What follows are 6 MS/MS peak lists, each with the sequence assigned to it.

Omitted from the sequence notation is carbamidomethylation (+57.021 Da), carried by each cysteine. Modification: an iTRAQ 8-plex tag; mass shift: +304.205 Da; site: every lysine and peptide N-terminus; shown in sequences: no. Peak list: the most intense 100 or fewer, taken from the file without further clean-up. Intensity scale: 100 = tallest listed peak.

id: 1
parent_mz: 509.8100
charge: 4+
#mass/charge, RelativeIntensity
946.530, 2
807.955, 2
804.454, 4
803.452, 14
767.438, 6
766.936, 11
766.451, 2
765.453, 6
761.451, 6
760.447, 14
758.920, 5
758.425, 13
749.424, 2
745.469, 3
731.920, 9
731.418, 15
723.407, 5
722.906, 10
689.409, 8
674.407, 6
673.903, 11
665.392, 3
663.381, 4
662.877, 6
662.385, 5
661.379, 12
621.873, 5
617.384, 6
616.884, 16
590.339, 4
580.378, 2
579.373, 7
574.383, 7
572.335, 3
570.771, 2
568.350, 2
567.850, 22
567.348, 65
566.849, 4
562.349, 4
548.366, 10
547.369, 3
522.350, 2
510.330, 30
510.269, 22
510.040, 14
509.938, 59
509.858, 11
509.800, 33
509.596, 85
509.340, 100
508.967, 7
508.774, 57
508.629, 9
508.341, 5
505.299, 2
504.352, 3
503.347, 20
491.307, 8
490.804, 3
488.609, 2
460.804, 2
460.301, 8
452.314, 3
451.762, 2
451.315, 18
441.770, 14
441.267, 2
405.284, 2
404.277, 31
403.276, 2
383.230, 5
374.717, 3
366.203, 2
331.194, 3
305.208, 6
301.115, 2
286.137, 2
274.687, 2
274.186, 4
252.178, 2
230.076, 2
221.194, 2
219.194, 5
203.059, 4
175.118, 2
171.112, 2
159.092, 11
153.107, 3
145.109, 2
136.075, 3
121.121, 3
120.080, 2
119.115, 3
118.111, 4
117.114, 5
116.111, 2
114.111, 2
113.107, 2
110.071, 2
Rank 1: VVADNVDVNVVRK as its M+1 isotope, probability 99%
Theoretical neutral mass: 2034.2047 Da | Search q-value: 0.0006
Ion assignments: 451.315: y_1, 403.276: y_4²⁺, 460.301: y_5²⁺, 567.348: y_7²⁺, 616.884: y_8²⁺, 673.903: y_9²⁺, 731.418: y_10²⁺, 766.936: y_11²⁺, 404.277: b_1, 503.347: b_2, 574.383: b_3, 689.409: b_4, 803.452: b_5, 665.392: y_9-NH3²⁺, 722.906: y_10-NH3²⁺, 758.425: y_11-NH3²⁺, 807.955: y_12-NH3²⁺, 505.299: p-NH3⁴⁺, 171.112: internal VA, 230.076: internal DN, 286.137: internal VAD, 301.115: internal ADN, 113.107: reporter ion, 114.111: reporter ion, 116.111: reporter ion, 117.114: reporter ion, 118.111: reporter ion, 119.115: reporter ion, 121.121: reporter ion, 405.284: b_1 13C, 452.314: y_1 13C, 460.804: y_5²⁺ 13C, 504.352: b_2 13C, 567.850: y_7²⁺ 13C, 568.350: y_7²⁺ 13C2, 617.384: y_8²⁺ 13C, 674.407: y_9²⁺ 13C, 723.407: y_10-NH3²⁺ 13C, 731.920: y_10²⁺ 13C, 758.920: y_11-NH3²⁺ 13C, 767.438: y_11²⁺ 13C, 804.454: b_5 13C

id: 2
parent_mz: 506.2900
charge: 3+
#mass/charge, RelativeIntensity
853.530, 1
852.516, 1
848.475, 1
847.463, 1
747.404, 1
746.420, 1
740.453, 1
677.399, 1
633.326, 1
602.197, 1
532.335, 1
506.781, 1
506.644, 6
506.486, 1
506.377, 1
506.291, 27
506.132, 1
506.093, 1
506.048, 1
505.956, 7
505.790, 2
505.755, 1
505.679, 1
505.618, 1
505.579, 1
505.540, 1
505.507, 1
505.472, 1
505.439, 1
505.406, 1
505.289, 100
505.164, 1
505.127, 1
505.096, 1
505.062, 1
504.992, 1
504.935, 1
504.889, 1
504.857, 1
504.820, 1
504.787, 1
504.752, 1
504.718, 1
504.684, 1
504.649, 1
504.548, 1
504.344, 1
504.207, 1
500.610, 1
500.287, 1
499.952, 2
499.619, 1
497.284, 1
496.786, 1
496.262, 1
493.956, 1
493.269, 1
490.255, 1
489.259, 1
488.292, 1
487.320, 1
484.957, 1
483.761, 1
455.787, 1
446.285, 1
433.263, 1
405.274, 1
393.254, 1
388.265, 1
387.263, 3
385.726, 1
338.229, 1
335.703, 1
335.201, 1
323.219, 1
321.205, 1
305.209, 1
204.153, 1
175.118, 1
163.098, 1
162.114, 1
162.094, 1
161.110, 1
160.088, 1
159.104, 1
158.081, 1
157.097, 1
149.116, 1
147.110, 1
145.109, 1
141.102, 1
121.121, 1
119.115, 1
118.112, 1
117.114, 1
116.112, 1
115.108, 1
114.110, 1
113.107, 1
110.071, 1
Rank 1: QVHTLSNTVGR as its M+1 isotope, probability 98%
Theoretical neutral mass: 1514.8472 Da | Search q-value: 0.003
Ion assignments: 175.118: y_1, 633.326: y_6, 746.420: y_7, 847.463: y_8, 433.263: b_1, 532.335: b_2, 335.201: b_3²⁺, 385.726: b_4²⁺, 483.761: y_9-H2O²⁺, 405.274: a_1, 504.344: a_2, 499.952: p-H2O³⁺, 505.956: p³⁺, 110.071: Imm-H, 305.209: whole tag, 113.107: reporter ion, 114.110: reporter ion, 115.108: reporter ion, 116.112: reporter ion, 117.114: reporter ion, 118.112: reporter ion, 119.115: reporter ion, 121.121: reporter ion, 335.703: b_3²⁺ 13C, 500.287: p-H2O³⁺ 13C

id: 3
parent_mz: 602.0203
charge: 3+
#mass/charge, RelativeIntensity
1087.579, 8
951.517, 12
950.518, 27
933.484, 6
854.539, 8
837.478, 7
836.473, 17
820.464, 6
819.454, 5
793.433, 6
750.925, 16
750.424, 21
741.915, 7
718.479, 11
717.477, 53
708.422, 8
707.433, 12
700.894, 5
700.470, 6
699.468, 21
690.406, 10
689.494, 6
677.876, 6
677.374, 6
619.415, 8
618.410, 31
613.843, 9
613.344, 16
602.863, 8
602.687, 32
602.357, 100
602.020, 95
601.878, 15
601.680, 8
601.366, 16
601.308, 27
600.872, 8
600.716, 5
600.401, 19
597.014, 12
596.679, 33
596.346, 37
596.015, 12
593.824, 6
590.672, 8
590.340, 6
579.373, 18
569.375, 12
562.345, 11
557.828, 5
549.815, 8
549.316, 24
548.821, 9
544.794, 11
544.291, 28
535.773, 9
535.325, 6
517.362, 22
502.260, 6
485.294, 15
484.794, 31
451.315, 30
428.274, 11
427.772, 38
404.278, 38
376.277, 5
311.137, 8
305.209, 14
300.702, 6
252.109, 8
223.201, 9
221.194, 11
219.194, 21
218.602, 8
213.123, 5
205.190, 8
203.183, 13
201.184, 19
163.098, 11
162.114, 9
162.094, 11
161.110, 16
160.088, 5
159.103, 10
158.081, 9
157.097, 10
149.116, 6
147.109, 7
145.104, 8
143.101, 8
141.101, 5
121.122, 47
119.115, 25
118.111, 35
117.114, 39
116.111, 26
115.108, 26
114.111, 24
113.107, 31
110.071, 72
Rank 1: VLTVHNQ[+0.9840]QQK, probability 85%; or VLTVHNQQ[+0.9840]QK, probability 15%
Localization is not certain.
Theoretical neutral mass: 1803.0464 Da | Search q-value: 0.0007
Ion assignments (first sequence): 451.315: y_1, 579.373: y_2, 707.433: y_3, 836.473: y_4, 950.518: y_5, 1087.579: y_6, 544.291: y_6²⁺, 593.824: y_7²⁺, 700.894: y_9²⁺, 404.278: b_1, 517.362: b_2, 618.410: b_3, 717.477: b_4, 854.539: b_5, 427.772: b_5²⁺, 484.794: b_6²⁺, 549.316: b_7²⁺, 613.344: b_8²⁺, 677.374: b_9²⁺, 562.345: y_2-NH3, 690.406: y_3-NH3, 819.454: y_4-NH3, 933.484: y_5-NH3, 535.773: y_6-NH3²⁺, 600.401: b_3-H2O, 699.468: b_4-H2O, 596.015: p-H2O³⁺, 596.346: p-NH3³⁺, 602.020: p³⁺, 252.109: internal HN, 110.071: Imm-H, 305.209: whole tag, 113.107: reporter ion, 114.111: reporter ion, 115.108: reporter ion, 116.111: reporter ion, 117.114: reporter ion, 118.111: reporter ion, 119.115: reporter ion, 121.122: reporter ion, 428.274: b_5²⁺ 13C, 485.294: b_6²⁺ 13C, 544.794: y_6²⁺ 13C, 549.815: b_7²⁺ 13C, 596.679: p-NH3³⁺ 13C, 597.014: p-NH3³⁺ 13C2, 602.357: p³⁺ 13C, 602.687: p³⁺ 13C2, 613.843: b_8²⁺ 13C, 619.415: b_3 13C, 677.876: b_9²⁺ 13C, 700.470: b_4-H2O 13C, 718.479: b_4 13C, 820.464: y_4-NH3 13C, 837.478: y_4 13C, 951.517: y_5 13C

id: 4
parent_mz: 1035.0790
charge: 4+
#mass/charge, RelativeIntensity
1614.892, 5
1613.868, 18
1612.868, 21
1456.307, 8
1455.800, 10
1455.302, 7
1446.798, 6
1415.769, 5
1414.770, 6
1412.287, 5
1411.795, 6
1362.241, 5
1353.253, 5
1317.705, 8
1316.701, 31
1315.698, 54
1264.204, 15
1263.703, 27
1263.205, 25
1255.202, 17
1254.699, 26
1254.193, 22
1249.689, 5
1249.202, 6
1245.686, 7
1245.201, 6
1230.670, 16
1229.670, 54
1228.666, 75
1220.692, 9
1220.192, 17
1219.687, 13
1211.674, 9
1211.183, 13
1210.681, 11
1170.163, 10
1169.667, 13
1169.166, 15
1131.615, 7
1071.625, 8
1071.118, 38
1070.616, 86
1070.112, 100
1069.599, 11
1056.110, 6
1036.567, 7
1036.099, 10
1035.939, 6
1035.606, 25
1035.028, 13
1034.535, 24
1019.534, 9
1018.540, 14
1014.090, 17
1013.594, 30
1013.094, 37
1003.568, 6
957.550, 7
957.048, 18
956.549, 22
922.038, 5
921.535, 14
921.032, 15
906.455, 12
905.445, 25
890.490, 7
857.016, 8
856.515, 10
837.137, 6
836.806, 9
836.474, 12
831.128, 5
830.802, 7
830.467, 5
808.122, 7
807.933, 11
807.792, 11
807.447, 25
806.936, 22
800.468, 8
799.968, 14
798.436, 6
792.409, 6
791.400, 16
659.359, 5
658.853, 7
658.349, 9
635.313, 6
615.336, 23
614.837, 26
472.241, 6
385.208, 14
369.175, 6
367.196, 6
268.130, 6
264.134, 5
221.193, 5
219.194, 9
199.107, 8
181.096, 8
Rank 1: SAINEALYKLEALNPTTSPTVSPLLNGVW[+31.9898]ELR, probability 90%
Theoretical neutral mass: 4136.2619 Da | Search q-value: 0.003
Ion assignments: 635.313: y_4, 791.400: y_6, 905.445: y_7, 1018.540: y_8, 1131.615: y_9, 1228.666: y_10, 614.837: y_10²⁺, 1315.698: y_11, 658.349: y_11²⁺, 1414.770: y_12, 1612.868: y_14, 806.936: y_14²⁺, 890.490: b_6, 1003.568: b_7, 799.968: b_9²⁺, 856.515: b_10²⁺, 921.032: b_11²⁺, 956.549: b_12²⁺, 1013.094: b_13²⁺, 1070.112: b_14²⁺, 1169.166: b_16²⁺, 1219.687: b_17²⁺, 1263.205: b_18²⁺, 1362.241: b_20²⁺, 1411.795: b_21²⁺, 1455.302: b_22²⁺, 1210.681: b_17-H2O²⁺, 1254.193: b_18-H2O²⁺, 1353.253: b_20-H2O²⁺, 1446.798: b_22-NH3²⁺, 181.096: internal PT-H2O, 199.107: internal PT, 385.208: internal SPTV, 615.336: y_10²⁺ 13C, 658.853: y_11²⁺ 13C, 659.359: y_11²⁺ 13C2, 792.409: y_6 13C, 800.468: b_9²⁺ 13C, 857.016: b_10²⁺ 13C, 906.455: y_7 13C, 921.535: b_11²⁺ 13C, 922.038: b_11²⁺ 13C2, 957.048: b_12²⁺ 13C, 957.550: b_12²⁺ 13C2, 1013.594: b_13²⁺ 13C, 1014.090: b_13²⁺ 13C2, 1070.616: b_14²⁺ 13C, 1071.118: b_14²⁺ 13C2, 1071.625: b_14²⁺ 13C3, 1169.667: b_16²⁺ 13C, 1170.163: b_16²⁺ 13C2, 1211.183: b_17-H2O²⁺ 13C, 1220.192: b_17²⁺ 13C, 1220.692: b_17²⁺ 13C2, 1229.670: y_10 13C, 1230.670: y_10 13C2, 1254.699: b_18-H2O²⁺ 13C, 1255.202: b_18-H2O²⁺ 13C2, 1263.703: b_18²⁺ 13C, 1264.204: b_18²⁺ 13C2, 1316.701: y_11 13C, 1317.705: y_11 13C2, 1412.287: b_21²⁺ 13C, 1415.769: y_12 13C, 1455.800: b_22²⁺ 13C, 1456.307: b_22²⁺ 13C2, 1613.868: y_14 13C

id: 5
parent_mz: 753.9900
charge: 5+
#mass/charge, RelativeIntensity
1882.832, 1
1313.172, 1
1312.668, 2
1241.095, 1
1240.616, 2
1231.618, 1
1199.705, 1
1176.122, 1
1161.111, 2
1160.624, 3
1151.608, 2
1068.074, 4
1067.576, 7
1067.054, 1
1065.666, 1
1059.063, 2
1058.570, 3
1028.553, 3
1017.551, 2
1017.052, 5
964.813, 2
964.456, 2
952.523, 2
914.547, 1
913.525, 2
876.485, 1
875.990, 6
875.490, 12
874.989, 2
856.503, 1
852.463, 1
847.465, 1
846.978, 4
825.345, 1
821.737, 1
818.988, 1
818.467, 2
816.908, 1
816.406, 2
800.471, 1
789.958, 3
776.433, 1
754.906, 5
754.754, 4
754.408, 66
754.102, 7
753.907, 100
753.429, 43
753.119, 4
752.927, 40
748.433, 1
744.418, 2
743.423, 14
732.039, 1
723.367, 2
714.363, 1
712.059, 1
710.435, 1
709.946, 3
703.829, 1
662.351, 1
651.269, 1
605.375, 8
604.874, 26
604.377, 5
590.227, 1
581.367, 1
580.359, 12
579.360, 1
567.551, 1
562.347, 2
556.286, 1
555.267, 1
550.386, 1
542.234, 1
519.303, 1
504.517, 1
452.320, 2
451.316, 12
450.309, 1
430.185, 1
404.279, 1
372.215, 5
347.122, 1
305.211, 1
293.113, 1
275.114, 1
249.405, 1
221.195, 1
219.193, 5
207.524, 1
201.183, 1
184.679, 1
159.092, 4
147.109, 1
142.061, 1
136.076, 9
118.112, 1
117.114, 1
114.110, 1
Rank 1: VDSGLKPLCGGGPGETWCSGLDGLYEK as its M+1 isotope, probability 99%
Theoretical neutral mass: 3763.9318 Da | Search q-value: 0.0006
Ion assignments: 451.316: y_1, 580.359: y_2, 743.423: y_3, 372.215: y_3²⁺, 856.503: y_4, 913.525: y_5, 1028.553: y_6, 723.367: y_10²⁺, 816.406: y_11²⁺, 404.279: b_1, 519.303: b_2, 776.433: b_5, 604.874: b_6²⁺, 709.946: b_8²⁺, 789.958: b_9²⁺, 818.467: b_10²⁺, 846.978: b_11²⁺, 875.490: b_12²⁺, 952.523: b_14²⁺, 1017.052: b_15²⁺, 1067.576: b_16²⁺, 1160.624: b_17²⁺, 1240.616: b_18²⁺, 1312.668: b_20²⁺, 562.347: y_2-H2O, 714.363: y_10-H2O²⁺, 1058.570: b_16-H2O²⁺, 1151.608: b_17-H2O²⁺, 1231.618: b_18-H2O²⁺, 293.113: internal YE, 542.234: internal PLCGGG, 136.076: Imm-Y, 159.092: Imm-W, 305.211: whole tag, 114.110: reporter ion, 117.114: reporter ion, 118.112: reporter ion, 452.320: y_1 13C, 581.367: y_2 13C, 605.375: b_6²⁺ 13C, 816.908: y_11²⁺ 13C, 875.990: b_12²⁺ 13C, 876.485: b_12²⁺ 13C2, 1017.551: b_15²⁺ 13C, 1059.063: b_16-H2O²⁺ 13C, 1068.074: b_16²⁺ 13C, 1313.172: b_20²⁺ 13C

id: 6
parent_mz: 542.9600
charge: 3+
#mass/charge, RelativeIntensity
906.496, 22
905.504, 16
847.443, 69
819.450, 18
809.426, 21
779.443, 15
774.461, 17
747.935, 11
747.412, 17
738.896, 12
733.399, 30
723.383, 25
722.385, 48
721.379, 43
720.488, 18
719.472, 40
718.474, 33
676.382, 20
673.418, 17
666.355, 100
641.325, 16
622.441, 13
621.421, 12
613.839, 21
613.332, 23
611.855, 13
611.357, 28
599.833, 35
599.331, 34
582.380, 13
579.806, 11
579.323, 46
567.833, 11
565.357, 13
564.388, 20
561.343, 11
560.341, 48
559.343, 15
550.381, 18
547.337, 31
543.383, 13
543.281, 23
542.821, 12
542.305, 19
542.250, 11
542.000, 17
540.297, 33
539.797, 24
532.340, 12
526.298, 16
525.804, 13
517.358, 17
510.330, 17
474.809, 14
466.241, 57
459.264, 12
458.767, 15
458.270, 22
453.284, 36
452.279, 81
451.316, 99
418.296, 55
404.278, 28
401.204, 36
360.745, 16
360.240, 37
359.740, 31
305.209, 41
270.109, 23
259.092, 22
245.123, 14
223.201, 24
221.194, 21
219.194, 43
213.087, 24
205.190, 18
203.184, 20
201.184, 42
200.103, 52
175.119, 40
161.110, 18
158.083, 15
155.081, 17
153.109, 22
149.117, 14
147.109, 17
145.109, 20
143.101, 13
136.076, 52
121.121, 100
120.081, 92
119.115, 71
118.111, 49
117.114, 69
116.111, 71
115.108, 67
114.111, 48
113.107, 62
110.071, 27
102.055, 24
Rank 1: LEEGNISLGFSR as its M+1 isotope, probability 98%
Theoretical neutral mass: 1624.8727 Da | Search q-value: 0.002
Ion assignments: 175.119: y_1, 466.241: y_4, 579.323: y_5, 666.355: y_6, 779.443: y_7, 418.296: b_1, 547.337: b_2, 676.382: b_3, 733.399: b_4, 847.443: b_5, 245.123: y_2-NH3, 819.450: a_5, 102.055: Imm-E, 113.107: reporter ion, 114.111: reporter ion, 115.108: reporter ion, 116.111: reporter ion, 117.114: reporter ion, 118.111: reporter ion, 119.115: reporter ion, 121.121: reporter ion

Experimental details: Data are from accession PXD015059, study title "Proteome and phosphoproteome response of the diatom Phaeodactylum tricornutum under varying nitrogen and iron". The specimen is from Phaeodactylum tricornutum. The proteins were cleaved with trypsin. The mass spectrometer was LTQ Orbitrap Velos.